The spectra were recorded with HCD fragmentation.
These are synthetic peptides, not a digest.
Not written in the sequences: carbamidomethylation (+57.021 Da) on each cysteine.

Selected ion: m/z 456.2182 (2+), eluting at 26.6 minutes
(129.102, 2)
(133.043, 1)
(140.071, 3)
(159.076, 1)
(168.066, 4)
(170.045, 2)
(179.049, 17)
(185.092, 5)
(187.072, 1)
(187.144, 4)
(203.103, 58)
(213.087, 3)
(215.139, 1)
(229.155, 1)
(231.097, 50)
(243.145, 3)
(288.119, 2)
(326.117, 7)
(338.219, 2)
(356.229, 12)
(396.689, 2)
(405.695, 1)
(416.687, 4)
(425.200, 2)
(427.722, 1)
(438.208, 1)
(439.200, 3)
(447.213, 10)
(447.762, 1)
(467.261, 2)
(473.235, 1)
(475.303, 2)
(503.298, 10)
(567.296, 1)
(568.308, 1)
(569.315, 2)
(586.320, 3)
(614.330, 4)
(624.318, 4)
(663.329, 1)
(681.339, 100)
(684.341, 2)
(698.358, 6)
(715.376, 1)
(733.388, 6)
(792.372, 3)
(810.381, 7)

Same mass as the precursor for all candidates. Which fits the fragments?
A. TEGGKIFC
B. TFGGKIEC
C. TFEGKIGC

Answer: A

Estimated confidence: very strong
Marked peaks: 681.339 is y6, 203.103 is a2, 231.097 is b2, 179.049 is y1, 356.229 is GGKI internal, 447.213 is precursor-H2O²⁺, 326.117 is y2, 810.381 is y7, 733.388 is b7, 624.318 is y5, 792.372 is y7-H2O, 213.087 is b2-H2O, 586.320 is b6, 243.145 is GGK internal, 439.200 is y3, 288.119 is b3, 396.689 is y7-H2O²⁺, 187.072 is EG internal, 568.308 is b6-H2O, 159.076 is EG-CO internal, 133.043 is immonium C(cam), 567.296 is y4, 715.376 is b7-H2O, 473.235 is b5, 405.695 is y7²⁺